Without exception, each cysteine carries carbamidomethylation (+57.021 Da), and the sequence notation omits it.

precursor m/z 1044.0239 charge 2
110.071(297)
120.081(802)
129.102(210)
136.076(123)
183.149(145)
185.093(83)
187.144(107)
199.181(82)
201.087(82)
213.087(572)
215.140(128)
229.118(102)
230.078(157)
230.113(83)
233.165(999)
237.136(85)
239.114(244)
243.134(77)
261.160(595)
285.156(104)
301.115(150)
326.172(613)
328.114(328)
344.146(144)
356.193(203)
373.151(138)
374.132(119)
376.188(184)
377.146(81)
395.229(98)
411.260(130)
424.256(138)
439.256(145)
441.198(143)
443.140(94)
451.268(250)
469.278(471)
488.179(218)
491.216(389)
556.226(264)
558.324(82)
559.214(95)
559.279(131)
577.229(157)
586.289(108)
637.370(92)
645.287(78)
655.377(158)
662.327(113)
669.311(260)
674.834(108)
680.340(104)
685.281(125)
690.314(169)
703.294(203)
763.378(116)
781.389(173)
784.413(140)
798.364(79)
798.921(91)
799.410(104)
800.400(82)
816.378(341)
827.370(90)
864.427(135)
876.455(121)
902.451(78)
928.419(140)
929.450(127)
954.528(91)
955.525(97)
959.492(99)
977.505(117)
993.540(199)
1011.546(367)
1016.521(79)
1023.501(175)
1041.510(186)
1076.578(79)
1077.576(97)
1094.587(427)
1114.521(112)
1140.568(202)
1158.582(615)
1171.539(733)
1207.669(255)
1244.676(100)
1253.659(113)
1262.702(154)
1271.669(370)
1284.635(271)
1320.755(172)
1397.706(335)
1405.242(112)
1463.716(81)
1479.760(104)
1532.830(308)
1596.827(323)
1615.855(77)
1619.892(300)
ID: FLDDPDLIM[Oxidation]GGIESVHTLV (99%)
Calculated monoisotopic mass: 2086.0293 Da | Mass error: +1.9 ppm | Intensity explained: 52% | Backbone bonds with an ion: 11 of 18 | Neutral mass: 2086.033 Da | Order not shown by the fragments: F1-L2, P5-D6, G11-I12, S14-V15, H16-V19
Ions assigned: 233.165 is a2; 120.081 is imm(F); 1158.582 is y11; 326.172 is internal-PDL; 261.160 is b2; 469.278 is y4; 1094.587 is y11-CH4SO; 491.216 is b4; 1271.669 is y12; 1011.546 is y10; 816.378 is b7; 328.114 is internal-DDP; 1596.827 is y15; 1532.830 is y15-CH4SO; 110.071 is imm(H); 1207.669 is y12-CH4SO; 451.268 is y4-H2O; 703.294 is b6; 1140.568 is y11-H2O; 993.540 is y10-H2O; 376.188 is b3; 1320.755 is y13-CH4SO; 655.377 is y6; 439.256 is internal-PDLI; 344.146 is internal-LDD; 441.198 is internal-LDDP; 784.413 is y7; 685.281 is b6-H2O; 1253.659 is y12-H2O; 586.289 is internal-PDLIM[Oxidation]; 799.410 is y15++ iso1; 955.525 is y9 iso1; 443.140 is internal-DDPD; 637.370 is y6-H2O; 954.528 is y9; 798.921 is y15++; 798.364 is b7-H2O

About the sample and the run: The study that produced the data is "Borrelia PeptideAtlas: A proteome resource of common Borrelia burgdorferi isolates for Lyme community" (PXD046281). Species of origin: Borreliella burgdorferi. Sample details: run type: fraction series; strain: B31-5A4; extract: total proteome, high pH reversed-phase fractionation; fraction: fraction 3.